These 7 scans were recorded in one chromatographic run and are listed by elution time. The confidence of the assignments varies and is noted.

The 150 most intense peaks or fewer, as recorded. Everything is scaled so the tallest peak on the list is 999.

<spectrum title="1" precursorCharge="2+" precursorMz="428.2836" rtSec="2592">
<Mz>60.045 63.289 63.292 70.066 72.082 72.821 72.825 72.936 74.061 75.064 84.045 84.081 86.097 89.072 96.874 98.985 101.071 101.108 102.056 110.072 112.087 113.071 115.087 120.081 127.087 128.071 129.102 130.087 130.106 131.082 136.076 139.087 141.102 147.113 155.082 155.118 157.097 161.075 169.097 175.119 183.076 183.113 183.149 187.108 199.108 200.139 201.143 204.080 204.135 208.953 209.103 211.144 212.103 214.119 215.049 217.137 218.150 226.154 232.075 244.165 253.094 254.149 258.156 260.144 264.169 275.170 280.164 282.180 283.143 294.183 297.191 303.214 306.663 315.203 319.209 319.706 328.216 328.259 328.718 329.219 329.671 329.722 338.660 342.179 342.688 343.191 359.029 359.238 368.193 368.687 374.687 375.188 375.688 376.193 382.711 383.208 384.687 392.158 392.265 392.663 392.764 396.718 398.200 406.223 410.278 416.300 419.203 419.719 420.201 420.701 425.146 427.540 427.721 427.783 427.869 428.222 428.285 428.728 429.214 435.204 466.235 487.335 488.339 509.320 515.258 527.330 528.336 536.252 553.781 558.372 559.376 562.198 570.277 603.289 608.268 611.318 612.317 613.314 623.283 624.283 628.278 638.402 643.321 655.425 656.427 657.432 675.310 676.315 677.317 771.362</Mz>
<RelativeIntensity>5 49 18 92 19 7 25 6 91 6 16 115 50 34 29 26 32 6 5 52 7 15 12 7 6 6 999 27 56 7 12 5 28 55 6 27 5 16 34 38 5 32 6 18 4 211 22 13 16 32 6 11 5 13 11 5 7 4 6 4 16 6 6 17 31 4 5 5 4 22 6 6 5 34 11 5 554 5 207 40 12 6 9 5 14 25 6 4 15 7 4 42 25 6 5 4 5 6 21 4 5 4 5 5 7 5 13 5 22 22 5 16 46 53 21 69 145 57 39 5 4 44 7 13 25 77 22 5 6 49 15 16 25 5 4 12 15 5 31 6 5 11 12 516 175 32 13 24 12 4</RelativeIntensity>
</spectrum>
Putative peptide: AKPAALRK at M+1 - 0.99
Peak labels:
* 70.066 = P immonium
* 84.081 = K-NH3 immonium
* 86.097 = L/I immonium
* 101.108 = K immonium
* 112.087 = R-NH3 immonium
* 129.102 = y1-H2O
* 130.087 = y1-NH3
* 130.106 = y1-H2O M+1
* 141.102 = PA-CO internal
* 147.113 = y1
* 169.097 = PA internal
* 183.113 = b2-NH3
* 200.139 = b2
* 201.143 = b2 M+1
* 226.154 = KP internal
* 280.164 = b3-NH3
* 297.191 = b3
* 303.214 = y2
* 319.706 = y6-NH3 2+
* 328.216 = y6 2+
* 328.718 = y6 2+ M+1
* 329.219 = y6 2+ M+2
* 329.722 = y6 2+ M+3
* 392.265 = y7 2+
* 392.764 = y7 2+ M+1
* 416.300 = y3
* 427.783 = precursor 2+
* 428.285 = precursor 2+ M+1
* 487.335 = y4
* 488.339 = y4 M+1
* 509.320 = PAALR internal
* 558.372 = y5
* 559.376 = y5 M+1
* 638.402 = y6-NH3
* 655.425 = y6
* 656.427 = y6 M+1
* 657.432 = y6 M+2

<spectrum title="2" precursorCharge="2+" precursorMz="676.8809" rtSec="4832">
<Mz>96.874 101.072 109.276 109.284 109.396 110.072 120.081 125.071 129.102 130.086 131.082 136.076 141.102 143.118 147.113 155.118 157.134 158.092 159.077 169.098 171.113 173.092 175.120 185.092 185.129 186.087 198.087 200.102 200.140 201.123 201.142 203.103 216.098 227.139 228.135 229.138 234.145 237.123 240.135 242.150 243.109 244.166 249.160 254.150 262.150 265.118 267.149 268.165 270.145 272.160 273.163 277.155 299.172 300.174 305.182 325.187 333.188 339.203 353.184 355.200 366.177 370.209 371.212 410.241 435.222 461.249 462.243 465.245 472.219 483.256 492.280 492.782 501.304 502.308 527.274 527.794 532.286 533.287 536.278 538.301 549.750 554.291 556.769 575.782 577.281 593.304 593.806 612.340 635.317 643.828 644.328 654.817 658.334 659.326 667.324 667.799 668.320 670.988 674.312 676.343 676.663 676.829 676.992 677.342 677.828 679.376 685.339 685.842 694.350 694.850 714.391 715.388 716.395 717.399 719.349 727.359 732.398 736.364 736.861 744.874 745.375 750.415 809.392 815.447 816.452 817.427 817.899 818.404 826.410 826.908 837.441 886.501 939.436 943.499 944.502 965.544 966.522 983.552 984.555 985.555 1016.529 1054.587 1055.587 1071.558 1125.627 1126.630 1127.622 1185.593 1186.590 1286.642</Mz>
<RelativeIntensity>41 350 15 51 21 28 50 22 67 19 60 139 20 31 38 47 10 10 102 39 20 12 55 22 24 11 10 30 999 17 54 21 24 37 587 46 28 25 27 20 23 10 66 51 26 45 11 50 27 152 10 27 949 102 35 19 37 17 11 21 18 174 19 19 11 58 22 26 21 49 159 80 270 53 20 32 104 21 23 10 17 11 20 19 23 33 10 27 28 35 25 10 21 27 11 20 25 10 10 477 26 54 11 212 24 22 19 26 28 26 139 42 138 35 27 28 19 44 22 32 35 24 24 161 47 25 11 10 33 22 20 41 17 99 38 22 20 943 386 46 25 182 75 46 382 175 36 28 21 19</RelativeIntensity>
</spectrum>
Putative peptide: (cam)-AVAAPAVSQPVASK - 0.70
Peak labels:
* 101.072 = a1
* 129.102 = y1-H2O
* 130.086 = y1-NH3
* 131.082 = AS-CO internal
* 141.102 = AP-CO internal
* 143.118 = VA-CO internal
* 147.113 = y1
* 159.077 = AS internal
* 169.098 = AP internal
* 171.113 = VA internal
* 198.087 = SQ-H2O internal
* 200.140 = a2
* 201.142 = a2 M+1
* 216.098 = SQ internal
* 228.135 = b2
* 229.138 = b2 M+1
* 234.145 = y2
* 240.135 = AAP internal
* 242.150 = VAA internal
* 268.165 = PAV internal
* 299.172 = b3
* 300.174 = b3 M+1
* 305.182 = y3
* 325.187 = QPV internal
* 339.203 = VAAP internal
* 355.200 = PAVS internal
* 370.209 = b4
* 371.212 = b4 M+1
* 483.256 = PAVSQ internal
* 492.280 = y10 2+
* 492.782 = y10 2+ M+1
* 501.304 = y5
* 502.308 = y5 M+1
* 527.794 = y11 2+
* 538.301 = b6
* 612.340 = y6-NH3
* 716.395 = y7
* 717.399 = y7 M+1
* 886.501 = y9
* 965.544 = y10-H2O
* 966.522 = y10-NH3
* 983.552 = y10
* 984.555 = y10 M+1
* 985.555 = y10 M+2
* 1054.587 = y11
* 1055.587 = y11 M+1
* 1125.627 = y12
* 1126.630 = y12 M+1

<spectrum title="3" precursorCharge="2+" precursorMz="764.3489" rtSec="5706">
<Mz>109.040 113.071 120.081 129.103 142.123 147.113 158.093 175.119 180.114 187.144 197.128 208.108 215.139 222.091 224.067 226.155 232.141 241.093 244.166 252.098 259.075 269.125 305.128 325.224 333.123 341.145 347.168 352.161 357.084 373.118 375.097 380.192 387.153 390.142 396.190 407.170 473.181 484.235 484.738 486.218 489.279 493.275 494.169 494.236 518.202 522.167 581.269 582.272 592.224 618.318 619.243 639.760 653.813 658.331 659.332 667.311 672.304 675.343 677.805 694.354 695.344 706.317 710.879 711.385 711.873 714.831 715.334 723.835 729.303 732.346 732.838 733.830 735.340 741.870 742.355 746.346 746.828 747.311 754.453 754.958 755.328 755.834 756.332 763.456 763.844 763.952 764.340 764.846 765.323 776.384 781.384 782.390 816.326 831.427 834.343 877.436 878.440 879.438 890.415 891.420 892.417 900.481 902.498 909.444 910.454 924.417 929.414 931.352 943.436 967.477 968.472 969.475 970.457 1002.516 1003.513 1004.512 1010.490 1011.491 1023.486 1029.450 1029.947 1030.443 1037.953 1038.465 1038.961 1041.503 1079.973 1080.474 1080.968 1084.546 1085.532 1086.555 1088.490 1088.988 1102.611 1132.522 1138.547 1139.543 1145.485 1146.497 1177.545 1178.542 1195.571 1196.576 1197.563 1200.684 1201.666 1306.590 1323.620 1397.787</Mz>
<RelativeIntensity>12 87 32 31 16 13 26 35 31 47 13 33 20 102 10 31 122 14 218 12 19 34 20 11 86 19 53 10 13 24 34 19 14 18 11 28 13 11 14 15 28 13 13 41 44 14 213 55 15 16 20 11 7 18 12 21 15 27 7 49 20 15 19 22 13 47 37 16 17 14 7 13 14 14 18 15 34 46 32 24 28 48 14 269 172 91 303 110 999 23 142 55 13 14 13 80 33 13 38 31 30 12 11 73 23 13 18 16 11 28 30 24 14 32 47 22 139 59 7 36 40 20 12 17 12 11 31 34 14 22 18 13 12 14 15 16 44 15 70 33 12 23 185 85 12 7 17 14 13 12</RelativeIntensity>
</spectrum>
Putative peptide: (cam)-M(ox)QGQTQSISFDGR - 0.85
Peak labels:
* 120.081 = F immonium
* 158.093 = y1-NH3
* 175.119 = y1
* 232.141 = y2
* 269.125 = b2-CH4SO
* 305.128 = a2
* 333.123 = b2
* 347.168 = y3
* 373.118 = b3-NH3
* 390.142 = b3
* 494.236 = y4
* 518.202 = b4
* 581.269 = y5
* 582.272 = y5 M+1
* 694.354 = y6
* 729.303 = b6-H2O
* 732.346 = precursor-CH4SO 2+
* 747.311 = b6
* 755.834 = precursor-NH3 2+
* 756.332 = precursor-NH3 2+ M+1
* 781.384 = y7
* 782.390 = y7 M+1
* 816.326 = b7-H2O
* 834.343 = b7
* 909.444 = y8
* 910.454 = y8 M+1
* 929.414 = b8-H2O
* 970.457 = b9-CH4SO
* 1010.490 = y9
* 1011.491 = y9 M+1
* 1138.547 = y10
* 1139.543 = y10 M+1
* 1178.542 = y11-NH3
* 1195.571 = y11
* 1196.576 = y11 M+1
* 1323.620 = y12

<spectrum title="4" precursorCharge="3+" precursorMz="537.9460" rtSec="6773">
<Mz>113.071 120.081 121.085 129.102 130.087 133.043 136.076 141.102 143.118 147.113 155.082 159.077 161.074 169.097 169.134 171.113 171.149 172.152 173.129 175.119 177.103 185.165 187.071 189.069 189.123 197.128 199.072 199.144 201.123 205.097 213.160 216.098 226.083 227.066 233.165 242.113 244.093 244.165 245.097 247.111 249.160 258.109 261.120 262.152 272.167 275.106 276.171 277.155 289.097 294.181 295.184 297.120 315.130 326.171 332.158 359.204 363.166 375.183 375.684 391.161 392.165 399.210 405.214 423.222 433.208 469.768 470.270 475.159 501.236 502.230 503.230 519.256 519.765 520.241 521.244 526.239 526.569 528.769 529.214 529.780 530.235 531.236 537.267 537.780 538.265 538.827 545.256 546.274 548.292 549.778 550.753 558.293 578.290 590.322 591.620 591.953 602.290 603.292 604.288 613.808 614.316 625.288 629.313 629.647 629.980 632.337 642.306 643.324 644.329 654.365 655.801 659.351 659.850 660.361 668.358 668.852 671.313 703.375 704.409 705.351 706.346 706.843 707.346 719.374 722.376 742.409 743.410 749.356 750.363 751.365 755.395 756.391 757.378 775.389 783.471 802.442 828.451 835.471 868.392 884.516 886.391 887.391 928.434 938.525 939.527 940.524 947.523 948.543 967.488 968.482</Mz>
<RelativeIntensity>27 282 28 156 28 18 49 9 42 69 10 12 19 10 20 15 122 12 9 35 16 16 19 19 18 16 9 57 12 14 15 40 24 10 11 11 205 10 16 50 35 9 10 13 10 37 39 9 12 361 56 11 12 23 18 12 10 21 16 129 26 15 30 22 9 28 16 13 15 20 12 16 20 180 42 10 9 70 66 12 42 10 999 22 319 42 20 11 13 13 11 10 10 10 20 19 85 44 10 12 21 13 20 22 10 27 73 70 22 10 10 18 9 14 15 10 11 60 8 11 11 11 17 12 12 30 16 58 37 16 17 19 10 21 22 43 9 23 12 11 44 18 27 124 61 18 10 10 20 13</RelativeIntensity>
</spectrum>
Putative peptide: VVADAGC(cam)PVVLMHSR at M+1 - 0.90
Peak labels:
* 133.043 = C(cam) immonium
* 171.149 = a2
* 172.152 = a2 M+1
* 175.119 = y1
* 199.144 = b2
* 262.152 = y2
* 399.210 = y3
* 469.768 = y8 2+
* 470.270 = y8 2+ M+1
* 549.778 = y9 2+
* 578.290 = y10 2+
* 613.808 = y11 2+
* 643.324 = y5
* 644.329 = y5 M+1
* 671.313 = y12 2+
* 706.843 = y13 2+
* 707.346 = y13 2+ M+1
* 742.409 = y6
* 743.410 = y6 M+1
* 756.391 = y14 2+
* 938.525 = y8
* 939.527 = y8 M+1
* 940.524 = y8 M+2

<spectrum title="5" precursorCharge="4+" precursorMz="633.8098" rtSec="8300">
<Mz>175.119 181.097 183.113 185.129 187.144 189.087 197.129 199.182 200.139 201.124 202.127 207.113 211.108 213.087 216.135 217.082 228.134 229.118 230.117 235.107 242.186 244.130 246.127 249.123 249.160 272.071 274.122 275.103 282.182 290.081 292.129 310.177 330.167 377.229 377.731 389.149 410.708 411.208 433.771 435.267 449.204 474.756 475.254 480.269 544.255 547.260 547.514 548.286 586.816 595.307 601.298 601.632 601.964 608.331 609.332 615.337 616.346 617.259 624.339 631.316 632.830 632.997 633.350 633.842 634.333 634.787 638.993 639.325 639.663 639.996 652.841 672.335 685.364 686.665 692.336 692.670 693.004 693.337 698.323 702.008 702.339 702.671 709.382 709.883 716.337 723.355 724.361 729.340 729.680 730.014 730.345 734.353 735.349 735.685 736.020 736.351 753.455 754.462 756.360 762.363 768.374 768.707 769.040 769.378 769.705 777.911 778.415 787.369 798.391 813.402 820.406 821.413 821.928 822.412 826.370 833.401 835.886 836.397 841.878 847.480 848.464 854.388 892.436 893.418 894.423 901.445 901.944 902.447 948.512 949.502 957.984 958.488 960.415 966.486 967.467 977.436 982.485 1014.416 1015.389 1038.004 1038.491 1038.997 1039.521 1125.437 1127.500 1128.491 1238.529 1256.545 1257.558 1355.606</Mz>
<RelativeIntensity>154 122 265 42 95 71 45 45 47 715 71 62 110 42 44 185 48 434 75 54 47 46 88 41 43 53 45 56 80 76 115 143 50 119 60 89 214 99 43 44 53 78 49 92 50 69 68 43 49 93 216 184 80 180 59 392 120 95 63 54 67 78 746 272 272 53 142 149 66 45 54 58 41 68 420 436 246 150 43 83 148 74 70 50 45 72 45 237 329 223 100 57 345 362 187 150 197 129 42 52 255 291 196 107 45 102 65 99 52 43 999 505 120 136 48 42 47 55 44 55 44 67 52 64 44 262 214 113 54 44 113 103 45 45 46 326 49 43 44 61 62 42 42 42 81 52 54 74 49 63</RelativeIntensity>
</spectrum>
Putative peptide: EVVEC(cam)IC(cam)SHLDQLKPDGAPHAR at M+1 - 0.99
Peak labels:
* 175.119 = y1
* 201.124 = a2
* 202.127 = a2 M+1
* 211.108 = b2-H2O
* 213.087 = PD internal
* 229.118 = b2
* 242.186 = LK internal
* 246.127 = C(cam)I-CO internal
* 272.071 = EC(cam)-H2O internal
* 274.122 = C(cam)I internal
* 290.081 = EC(cam) internal
* 310.177 = b3-H2O
* 389.149 = VEC(cam) internal
* 410.708 = y8 2+
* 411.208 = y8 2+ M+1
* 474.756 = y9 2+
* 475.254 = y9 2+ M+1
* 480.269 = y4
* 586.816 = y11-NH3 2+
* 601.298 = y16 3+
* 601.632 = y16 3+ M+1
* 601.964 = y16 3+ M+2
* 608.331 = y6
* 609.332 = y6 M+1
* 617.259 = b5
* 638.993 = y17 3+
* 639.325 = y17 3+ M+1
* 639.663 = y17 3+ M+2
* 639.996 = y17 3+ M+3
* 652.841 = y12 2+
* 692.336 = y18 3+
* 692.670 = y18 3+ M+1
* 693.004 = y18 3+ M+2
* 693.337 = y18 3+ M+3
* 709.382 = y13 2+
* 709.883 = y13 2+ M+1
* 723.355 = y7
* 724.361 = y7 M+1
* 735.349 = y19 3+
* 735.685 = y19 3+ M+1
* 736.020 = y19 3+ M+2
* 736.351 = y19 3+ M+3
* 768.374 = y20 3+
* 768.707 = y20 3+ M+1
* 769.040 = y20 3+ M+2
* 769.378 = y20 3+ M+3
* 777.911 = y14 2+
* 778.415 = y14 2+ M+1
* 820.406 = y8
* 821.413 = y8 M+1
* 822.412 = y8 M+2
* 892.436 = y16-H2O 2+
* 901.445 = y16 2+
* 901.944 = y16 2+ M+1
* 902.447 = y16 2+ M+2
* 957.984 = y17 2+
* 958.488 = y17 2+ M+1
* 1038.004 = y18 2+

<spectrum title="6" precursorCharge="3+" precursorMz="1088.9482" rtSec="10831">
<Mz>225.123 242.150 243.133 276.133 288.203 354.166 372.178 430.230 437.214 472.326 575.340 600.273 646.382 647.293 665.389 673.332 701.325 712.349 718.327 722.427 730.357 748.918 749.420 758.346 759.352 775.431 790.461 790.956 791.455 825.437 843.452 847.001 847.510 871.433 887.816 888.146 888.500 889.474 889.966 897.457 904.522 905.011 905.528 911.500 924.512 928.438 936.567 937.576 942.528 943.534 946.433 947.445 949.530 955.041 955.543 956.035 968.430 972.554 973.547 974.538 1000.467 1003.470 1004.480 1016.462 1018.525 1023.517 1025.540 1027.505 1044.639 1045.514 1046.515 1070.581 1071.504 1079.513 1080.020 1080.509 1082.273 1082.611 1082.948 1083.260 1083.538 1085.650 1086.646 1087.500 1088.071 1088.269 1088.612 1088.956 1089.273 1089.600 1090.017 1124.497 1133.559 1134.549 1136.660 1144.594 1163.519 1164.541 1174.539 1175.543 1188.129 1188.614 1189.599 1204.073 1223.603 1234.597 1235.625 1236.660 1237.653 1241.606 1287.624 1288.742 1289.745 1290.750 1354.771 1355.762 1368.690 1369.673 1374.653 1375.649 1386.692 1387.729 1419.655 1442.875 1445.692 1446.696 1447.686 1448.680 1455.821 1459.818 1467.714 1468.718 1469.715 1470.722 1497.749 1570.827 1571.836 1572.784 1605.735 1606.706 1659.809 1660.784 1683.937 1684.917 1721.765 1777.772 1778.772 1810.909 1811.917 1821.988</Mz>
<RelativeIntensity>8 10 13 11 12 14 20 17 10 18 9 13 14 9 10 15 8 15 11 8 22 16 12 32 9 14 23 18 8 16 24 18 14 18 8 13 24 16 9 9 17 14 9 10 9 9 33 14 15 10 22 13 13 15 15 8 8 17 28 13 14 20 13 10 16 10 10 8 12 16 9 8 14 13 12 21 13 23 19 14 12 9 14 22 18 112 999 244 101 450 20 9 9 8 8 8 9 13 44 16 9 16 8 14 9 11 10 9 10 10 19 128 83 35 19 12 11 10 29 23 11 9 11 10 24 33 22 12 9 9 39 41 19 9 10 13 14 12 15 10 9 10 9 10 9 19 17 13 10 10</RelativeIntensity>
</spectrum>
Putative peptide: RPALKPQPEAAAVIHLDTPVLNEAELAAISK at M+2 - 0.85
Peak labels:
* 665.389 = b13 2+
* 790.461 = b15 2+
* 790.956 = b15 2+ M+1
* 791.455 = b15 2+ M+2
* 847.001 = b16 2+
* 847.510 = b16 2+ M+1
* 904.522 = b17 2+
* 955.041 = b18 2+
* 955.543 = b18 2+ M+1
* 1082.273 = precursor-H2O 3+
* 1082.611 = precursor-H2O 3+ M+1
* 1082.948 = precursor-H2O 3+ M+2
* 1188.129 = y23 2+
* 1236.660 = y24 2+
* 1354.771 = y13
* 1442.875 = b14
* 1455.821 = y14
* 1570.827 = y15
* 1571.836 = y15 M+1
* 1683.937 = y16

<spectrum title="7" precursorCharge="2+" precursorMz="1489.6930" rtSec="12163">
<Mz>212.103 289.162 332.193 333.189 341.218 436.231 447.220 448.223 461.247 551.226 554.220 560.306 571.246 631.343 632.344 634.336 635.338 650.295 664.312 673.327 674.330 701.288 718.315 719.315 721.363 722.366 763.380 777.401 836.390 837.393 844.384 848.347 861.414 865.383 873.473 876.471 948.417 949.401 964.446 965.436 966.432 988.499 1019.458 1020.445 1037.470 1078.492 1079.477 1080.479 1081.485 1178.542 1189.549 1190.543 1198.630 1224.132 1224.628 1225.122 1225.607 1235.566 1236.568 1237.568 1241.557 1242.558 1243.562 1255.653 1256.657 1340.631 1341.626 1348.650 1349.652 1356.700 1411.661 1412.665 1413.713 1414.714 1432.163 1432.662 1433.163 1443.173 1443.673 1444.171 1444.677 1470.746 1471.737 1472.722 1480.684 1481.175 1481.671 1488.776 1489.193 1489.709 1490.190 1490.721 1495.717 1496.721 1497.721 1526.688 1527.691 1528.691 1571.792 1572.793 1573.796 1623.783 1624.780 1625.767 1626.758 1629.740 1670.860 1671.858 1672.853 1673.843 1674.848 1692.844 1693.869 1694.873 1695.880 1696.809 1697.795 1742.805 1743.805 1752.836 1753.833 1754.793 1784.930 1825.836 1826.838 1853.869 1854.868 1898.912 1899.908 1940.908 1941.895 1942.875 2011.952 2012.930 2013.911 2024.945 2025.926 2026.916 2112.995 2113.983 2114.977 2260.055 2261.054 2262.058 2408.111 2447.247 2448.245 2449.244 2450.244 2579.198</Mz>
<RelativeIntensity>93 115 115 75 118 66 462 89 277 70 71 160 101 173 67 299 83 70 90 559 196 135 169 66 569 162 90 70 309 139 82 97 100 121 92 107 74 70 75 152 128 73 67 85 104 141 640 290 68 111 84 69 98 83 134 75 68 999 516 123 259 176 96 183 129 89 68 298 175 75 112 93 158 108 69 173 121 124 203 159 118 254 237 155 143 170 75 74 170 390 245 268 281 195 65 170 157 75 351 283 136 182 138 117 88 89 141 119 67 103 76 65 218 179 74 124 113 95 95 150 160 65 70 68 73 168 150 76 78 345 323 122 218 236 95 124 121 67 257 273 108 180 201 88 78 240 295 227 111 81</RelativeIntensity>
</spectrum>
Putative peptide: NPTSGNFFTASTEQFIGVNEDSPTFNR at M+1 - 0.99
Peak labels:
* 212.103 = b2
* 289.162 = y2
* 436.231 = y3
* 554.220 = b6-NH3
* 571.246 = b6
* 634.336 = y5
* 635.338 = y5 M+1
* 701.288 = b7-NH3
* 718.315 = b7
* 719.315 = b7 M+1
* 721.363 = y6
* 722.366 = y6 M+1
* 836.390 = y7
* 837.393 = a8
* 865.383 = b8
* 948.417 = b9-H2O
* 949.401 = b9-NH3
* 965.436 = y8
* 966.432 = y8 M+1
* 1019.458 = b10-H2O
* 1020.445 = b10-NH3
* 1037.470 = b10
* 1079.477 = y9
* 1080.479 = y9 M+1
* 1081.485 = y9 M+2
* 1178.542 = y10
* 1235.566 = y11
* 1236.568 = y11 M+1
* 1237.568 = y11 M+2
* 1348.650 = y12
* 1349.652 = y12 M+1
* 1432.163 = y26 2+
* 1432.662 = y26 2+ M+1
* 1433.163 = y26 2+ M+2
* 1480.684 = precursor-NH3 2+
* 1481.175 = precursor-NH3 2+ M+1
* 1481.671 = precursor-NH3 2+ M+2
* 1489.193 = precursor 2+
* 1495.717 = y13
* 1496.721 = y13 M+1
* 1497.721 = y13 M+2
* 1623.783 = y14
* 1624.780 = y14 M+1
* 1742.805 = b16
* 1743.805 = b16 M+1
* 1752.836 = y15
* 1753.833 = y15 M+1
* 1853.869 = y16
* 1854.868 = y16 M+1
* 1898.912 = b18
* 1899.908 = b18 M+1
* 1940.908 = y17
* 2011.952 = y18
* 2012.930 = b19
* 2112.995 = y19
* 2113.983 = y19 M+1
* 2114.977 = y19 M+2
* 2260.055 = y20
* 2261.054 = y20 M+1
* 2262.058 = y20 M+2

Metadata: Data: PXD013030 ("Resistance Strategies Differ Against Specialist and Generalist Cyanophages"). Sample details: organism: Synechococcus; treatment: cyanophage infection. Proteins were subjected to digestion with trypsin. Acquired on Q Exactive with HCD.